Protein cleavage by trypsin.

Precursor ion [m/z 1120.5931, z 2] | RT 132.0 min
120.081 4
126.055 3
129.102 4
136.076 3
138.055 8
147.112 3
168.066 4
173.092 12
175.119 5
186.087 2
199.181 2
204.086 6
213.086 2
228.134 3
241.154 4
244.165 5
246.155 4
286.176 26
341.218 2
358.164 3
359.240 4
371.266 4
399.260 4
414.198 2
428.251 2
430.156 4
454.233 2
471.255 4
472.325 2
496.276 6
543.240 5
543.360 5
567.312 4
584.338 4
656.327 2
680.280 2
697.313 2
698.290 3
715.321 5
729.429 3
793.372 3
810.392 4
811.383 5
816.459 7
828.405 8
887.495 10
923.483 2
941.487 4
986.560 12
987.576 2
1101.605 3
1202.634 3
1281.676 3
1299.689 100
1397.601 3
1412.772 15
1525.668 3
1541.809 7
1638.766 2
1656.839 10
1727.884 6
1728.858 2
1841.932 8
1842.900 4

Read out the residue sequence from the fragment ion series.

Precursor m/z = 1120.5931, charge = 2+, neutral mass = 2239.172 Da.

The y series is read from the C-terminus and starts from water plus a proton (19.018):
y1 175.119: +156.101 = R
y2 246.155: +71.036 = A
y3 359.240: +113.085 = L/I
y4 472.325: +113.085 = L/I
y5 543.360: +71.035 = A
y? 729.429: +186.069 = a gap consistent with W, or A + D, or E + G
y? 816.459: +87.030 = S
y? 887.495: +71.036 = A
y? 986.560: +99.065 = V
y? 1202.634: +216.074 = a gap consistent with D + T, or E + S
y? 1299.689: +97.055 = P
y? 1412.772: +113.083 = L/I
y? 1541.809: +129.037 = E
y? 1656.839: +115.030 = D
y? 1727.884: +71.045 = A
y? 1841.932: +114.048 = N
What is left from the last y ion to MH+: 398.25 = a gap that this step does not resolve

b ions: N-terminus first, starting mass one proton (1.007):
b2 173.092: +172.085 = a gap consistent with A + T
b3 286.176: +113.084 = L/I
b4 399.260: +113.084 = L/I
b6 584.338: +185.078 = a gap consistent with A + N, or G + Q
b8 828.405: +244.067 = a gap consistent with D + E
b9 941.487: +113.082 = L/I

These steps get as far as <gap 172.085>LLNADELP<gap 216.074>VAS<gap 186.069>ALLAR, leaving the gaps open. Any L could be I.

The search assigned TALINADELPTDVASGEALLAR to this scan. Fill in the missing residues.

172.085 Da is TA, whose residues add up to 172.085.
216.074 Da is TD, whose residues add up to 216.075.
186.069 Da is GE, whose residues add up to 186.064.
Calculated mass 2239.170 Da; observed 2239.172 Da.

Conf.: near certain, 99%
Peak identities:
1299.689,y13
286.176,b3
1412.772,y14
173.092,b2
986.560,y10
1656.839,y16
887.495,y9
1841.932,y18
828.405,b8
816.459,y8
1541.809,y15
1727.884,y17
496.276,b5-NH3
543.360,y5
175.119,y1
811.383,b8-NH3
567.312,b6-NH3
430.156,internal NADE
584.338,b6
399.260,b4
359.240,y3
246.155,y2
810.392,b8-H2O
371.266,a4
941.487,b9
729.429,y7
1202.634,y12
228.134,internal IN
1281.676,y13-H2O
923.483,b9-H2O
341.218,internal LIN
472.325,y4
414.198,internal INAD
186.087,internal NA